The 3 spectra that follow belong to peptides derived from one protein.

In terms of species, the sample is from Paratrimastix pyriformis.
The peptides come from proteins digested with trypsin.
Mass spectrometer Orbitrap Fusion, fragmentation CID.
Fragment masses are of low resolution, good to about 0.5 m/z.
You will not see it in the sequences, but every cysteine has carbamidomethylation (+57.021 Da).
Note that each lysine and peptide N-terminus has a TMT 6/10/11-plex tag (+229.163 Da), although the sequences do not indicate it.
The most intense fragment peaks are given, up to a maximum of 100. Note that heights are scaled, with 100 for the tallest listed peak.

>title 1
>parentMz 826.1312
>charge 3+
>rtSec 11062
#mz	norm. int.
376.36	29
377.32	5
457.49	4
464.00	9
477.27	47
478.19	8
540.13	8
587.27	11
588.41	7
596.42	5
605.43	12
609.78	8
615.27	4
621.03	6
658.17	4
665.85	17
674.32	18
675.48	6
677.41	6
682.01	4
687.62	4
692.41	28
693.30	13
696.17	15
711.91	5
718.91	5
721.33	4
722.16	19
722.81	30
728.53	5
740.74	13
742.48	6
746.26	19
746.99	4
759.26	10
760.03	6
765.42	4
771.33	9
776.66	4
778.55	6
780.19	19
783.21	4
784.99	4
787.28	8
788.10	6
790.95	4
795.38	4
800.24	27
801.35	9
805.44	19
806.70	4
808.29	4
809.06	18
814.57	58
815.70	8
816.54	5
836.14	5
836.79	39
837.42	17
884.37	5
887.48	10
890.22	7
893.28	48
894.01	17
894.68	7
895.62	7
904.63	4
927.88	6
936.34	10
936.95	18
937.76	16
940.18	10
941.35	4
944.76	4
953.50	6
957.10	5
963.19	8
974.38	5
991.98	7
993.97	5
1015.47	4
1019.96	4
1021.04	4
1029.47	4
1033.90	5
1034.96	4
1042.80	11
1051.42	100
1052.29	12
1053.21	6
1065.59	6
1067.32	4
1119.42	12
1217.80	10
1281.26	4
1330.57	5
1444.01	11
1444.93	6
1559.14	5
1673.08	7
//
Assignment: FYFLSSQDLIDILSQTK, probability 99%
Annotated peaks: y1 (376.36); y2 (477.27); y2 13C (478.19); b2 (540.13); y3-H2O (587.27); y3 (605.43); b8++ (609.78); b9++ (665.85); y4-H2O (674.32); y4-H2O 13C (675.48); y4 (692.41); y4 13C (693.30); b10++ (722.81); b11++ (780.19); y12++ (795.38); b4 (800.24); b4 13C (801.35); y5 (805.44); b12++ (836.79); b5 (887.48); b13++ (893.28); y14++ (895.62); b14++ (936.95); b6 (974.38); b16++ (1051.42); b8 (1217.80); b9 (1330.57)

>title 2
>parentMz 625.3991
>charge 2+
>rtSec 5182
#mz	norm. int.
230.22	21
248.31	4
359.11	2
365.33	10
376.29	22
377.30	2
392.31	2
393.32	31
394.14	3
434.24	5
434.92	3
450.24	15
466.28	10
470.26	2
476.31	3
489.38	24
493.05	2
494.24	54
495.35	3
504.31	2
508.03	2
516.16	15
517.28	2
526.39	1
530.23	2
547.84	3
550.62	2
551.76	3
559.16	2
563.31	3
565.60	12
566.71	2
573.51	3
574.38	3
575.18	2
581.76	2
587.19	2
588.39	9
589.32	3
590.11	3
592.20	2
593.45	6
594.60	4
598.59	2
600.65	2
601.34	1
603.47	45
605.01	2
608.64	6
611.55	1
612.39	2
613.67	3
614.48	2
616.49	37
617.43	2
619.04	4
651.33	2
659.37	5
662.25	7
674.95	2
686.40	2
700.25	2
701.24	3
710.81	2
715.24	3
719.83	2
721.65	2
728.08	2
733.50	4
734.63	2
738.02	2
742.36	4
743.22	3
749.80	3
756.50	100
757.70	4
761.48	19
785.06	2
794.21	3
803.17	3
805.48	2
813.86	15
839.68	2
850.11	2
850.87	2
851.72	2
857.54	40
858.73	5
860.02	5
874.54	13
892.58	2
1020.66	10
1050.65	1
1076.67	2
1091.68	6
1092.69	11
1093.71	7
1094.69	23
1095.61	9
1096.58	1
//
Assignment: YTPAVLK, probability 99%
Annotated peaks: a1 (365.33); y1 (376.29); y1 13C (377.30); b1 (393.32); b1 13C (394.14); a2 (466.28); b2-H2O (476.31); y2 (489.38); b2 (494.24); b2 13C (495.35); a3 (563.31); y3 (588.39); y3 13C (589.32); precursor-H2O++ (616.49); y4 (659.37); y5 (756.50); b5 (761.48); y6 (857.54); y6 13C (858.73); b6 (874.54)

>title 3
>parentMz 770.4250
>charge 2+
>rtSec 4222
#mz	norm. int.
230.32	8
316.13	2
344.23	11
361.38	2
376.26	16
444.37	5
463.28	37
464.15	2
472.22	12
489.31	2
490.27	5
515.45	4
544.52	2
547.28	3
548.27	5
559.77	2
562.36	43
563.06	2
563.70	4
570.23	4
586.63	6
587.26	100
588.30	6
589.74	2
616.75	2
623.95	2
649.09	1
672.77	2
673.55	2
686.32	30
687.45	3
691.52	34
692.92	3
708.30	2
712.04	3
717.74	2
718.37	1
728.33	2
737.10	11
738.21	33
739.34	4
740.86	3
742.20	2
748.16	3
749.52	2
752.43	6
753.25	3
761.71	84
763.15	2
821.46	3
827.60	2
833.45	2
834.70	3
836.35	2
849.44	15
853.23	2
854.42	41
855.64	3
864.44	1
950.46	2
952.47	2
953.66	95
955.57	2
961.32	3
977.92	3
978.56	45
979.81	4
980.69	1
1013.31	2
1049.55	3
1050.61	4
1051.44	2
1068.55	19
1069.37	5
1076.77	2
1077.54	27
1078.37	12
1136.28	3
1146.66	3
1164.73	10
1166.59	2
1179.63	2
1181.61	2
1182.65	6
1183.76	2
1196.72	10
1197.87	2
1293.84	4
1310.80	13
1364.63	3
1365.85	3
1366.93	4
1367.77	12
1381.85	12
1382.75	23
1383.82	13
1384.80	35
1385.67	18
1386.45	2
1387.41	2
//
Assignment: NQDVYEVSK, probability 99%
Annotated peaks: b1 (344.23); y1 (376.26); a2 (444.37); y2 (463.28); y2 13C (464.15); b2 (472.22); y3 (562.36); b3-NH3 (570.23); b3 (587.26); b3 13C (588.30); b4 (686.32); b4 13C (687.45); y4 (691.52); precursor-H2O++ (761.71); a5 (821.46); y5-H2O (836.35); b5 (849.44); y5 (854.42); a6 (950.46); y6 (953.66); b6 (978.56); a7 (1049.55); y7-H2O (1050.61); y7 (1068.55); y7 13C (1069.37); b7 (1077.54); b7 13C (1078.37); b8-H2O (1146.66); b8 (1164.73); y8 (1196.72); y8 13C (1197.87)

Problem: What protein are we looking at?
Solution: Dynein heavy chain 1 (PAPYR_1981, A0ABQ8UXC6).